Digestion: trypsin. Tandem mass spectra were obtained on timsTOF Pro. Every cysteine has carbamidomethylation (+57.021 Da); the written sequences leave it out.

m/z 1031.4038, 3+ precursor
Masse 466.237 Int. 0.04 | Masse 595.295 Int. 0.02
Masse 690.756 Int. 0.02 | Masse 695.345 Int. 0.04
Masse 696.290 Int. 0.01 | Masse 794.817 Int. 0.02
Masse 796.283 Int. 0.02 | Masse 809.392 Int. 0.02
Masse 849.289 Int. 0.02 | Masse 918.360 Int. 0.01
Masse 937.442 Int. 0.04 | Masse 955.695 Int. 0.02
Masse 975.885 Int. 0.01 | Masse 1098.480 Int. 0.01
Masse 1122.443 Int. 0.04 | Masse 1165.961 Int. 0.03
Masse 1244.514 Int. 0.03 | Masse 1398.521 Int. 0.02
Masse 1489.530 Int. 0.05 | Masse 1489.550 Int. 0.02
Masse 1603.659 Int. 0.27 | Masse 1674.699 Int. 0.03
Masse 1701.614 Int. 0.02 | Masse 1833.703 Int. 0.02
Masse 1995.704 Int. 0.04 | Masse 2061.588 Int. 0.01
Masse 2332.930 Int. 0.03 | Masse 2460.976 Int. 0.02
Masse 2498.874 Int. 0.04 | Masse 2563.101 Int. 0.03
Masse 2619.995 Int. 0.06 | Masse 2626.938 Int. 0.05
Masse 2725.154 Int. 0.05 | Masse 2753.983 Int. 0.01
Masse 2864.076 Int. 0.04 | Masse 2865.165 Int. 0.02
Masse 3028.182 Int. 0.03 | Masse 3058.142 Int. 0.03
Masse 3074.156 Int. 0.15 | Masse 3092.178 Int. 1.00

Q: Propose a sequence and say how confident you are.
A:
1. DIDECESGTHNCAPDFM(ox)CQNTQGSFR, 99%

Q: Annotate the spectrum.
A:
3092.178	parent
1603.659	y13
2619.995	y22
1489.530	b13
2626.938	b22
2864.076	y24
695.345	y6
466.237	y4
1122.443	y19^2
1995.704	b17
937.442	y8
2498.874	b21
1674.699	y14
1244.514	y10
1165.961	y20^2
809.392	y7
849.289	b7
1701.614	b15
2753.983	b24-NH3
696.290	y11^2

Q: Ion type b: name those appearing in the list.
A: b7, b13, b15, b17, b21 and b22.